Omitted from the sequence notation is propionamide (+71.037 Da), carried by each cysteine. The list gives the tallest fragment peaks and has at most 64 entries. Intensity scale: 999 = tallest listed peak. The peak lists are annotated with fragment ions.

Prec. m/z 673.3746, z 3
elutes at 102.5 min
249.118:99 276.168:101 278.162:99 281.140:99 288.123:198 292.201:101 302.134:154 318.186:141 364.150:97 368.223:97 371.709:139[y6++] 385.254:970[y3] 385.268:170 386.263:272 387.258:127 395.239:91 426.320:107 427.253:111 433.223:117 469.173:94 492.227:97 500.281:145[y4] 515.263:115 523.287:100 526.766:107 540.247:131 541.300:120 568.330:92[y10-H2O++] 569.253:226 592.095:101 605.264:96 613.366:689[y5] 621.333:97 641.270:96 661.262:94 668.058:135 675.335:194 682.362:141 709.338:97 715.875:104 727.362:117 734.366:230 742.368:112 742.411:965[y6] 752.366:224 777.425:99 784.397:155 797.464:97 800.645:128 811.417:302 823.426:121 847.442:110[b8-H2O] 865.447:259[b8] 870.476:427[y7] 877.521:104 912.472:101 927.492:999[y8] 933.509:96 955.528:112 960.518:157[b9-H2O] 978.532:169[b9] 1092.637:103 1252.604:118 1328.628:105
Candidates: {"ILASFFGELLGQEIDPLR": "90%"}
Modified residues: none
Elemental formula: C94H148N22O27
Monoisotopic mass: 2017.0884 Da
Intensity explained: 44%
Cleavages seen: 8 of 17
Source protein: Kynurenine--oxoglutarate transaminase 1 (KYAT1, Q16773)
Precursor neutral mass: 2017.102 Da

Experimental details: Organism of origin: Homo sapiens. The sample: material: cerebral cortex; clinical group: Alzheimer disease; extract: sarkosyl-insoluble fraction. The proteins underwent trypsin digestion. Analysis was carried out on timsTOF Pro.